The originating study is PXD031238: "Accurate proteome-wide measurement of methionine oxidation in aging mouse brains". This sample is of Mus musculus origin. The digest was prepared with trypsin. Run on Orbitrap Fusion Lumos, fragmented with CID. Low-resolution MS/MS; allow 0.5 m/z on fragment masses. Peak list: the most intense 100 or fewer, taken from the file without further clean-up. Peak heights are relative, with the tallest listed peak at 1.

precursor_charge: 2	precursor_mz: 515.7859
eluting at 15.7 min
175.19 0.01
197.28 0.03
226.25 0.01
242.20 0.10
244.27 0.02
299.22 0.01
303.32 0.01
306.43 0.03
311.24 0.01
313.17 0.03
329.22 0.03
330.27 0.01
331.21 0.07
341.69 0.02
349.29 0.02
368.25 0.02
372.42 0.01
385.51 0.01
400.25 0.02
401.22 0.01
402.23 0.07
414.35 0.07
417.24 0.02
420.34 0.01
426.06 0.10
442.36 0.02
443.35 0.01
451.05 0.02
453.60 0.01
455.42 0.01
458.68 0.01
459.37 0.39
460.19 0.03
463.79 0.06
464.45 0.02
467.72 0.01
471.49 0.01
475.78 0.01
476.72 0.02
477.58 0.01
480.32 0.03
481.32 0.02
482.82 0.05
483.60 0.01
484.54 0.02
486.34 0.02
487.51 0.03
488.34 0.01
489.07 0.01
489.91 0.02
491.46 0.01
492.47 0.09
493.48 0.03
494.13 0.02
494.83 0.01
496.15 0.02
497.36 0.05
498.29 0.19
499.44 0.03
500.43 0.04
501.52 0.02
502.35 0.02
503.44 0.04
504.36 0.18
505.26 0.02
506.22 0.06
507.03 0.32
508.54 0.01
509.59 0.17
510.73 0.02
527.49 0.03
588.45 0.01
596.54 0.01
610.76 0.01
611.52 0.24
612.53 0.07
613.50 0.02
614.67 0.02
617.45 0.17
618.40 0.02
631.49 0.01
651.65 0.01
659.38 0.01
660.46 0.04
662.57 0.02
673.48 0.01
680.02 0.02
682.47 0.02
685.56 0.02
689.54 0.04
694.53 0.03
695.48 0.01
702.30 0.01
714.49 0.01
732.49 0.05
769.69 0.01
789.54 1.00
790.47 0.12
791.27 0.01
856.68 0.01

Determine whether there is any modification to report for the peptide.
No reportable modification.

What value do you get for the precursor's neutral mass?
Result 1029.557 Da; calc: (m/z − 1.00728) × 2.

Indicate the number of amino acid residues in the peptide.
Its length is 9 residues.

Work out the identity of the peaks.
417.24,y3
504.36,y4
617.45,y5
732.49,y6
789.54,y7
459.37,y8^2
242.20,b2
414.35,b4
527.49,b5
507.03,precursor-18^2
505.26,y4 13C
618.40,y5 13C
790.47,y7 13C

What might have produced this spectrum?
IKGDISNQR
Chance of being right: 0.99
Other possibilities: none found

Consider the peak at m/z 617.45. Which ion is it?
You are looking at y5 at m/z 617.45, which corresponds to the last 5 residues (ISNQR), charge 1+.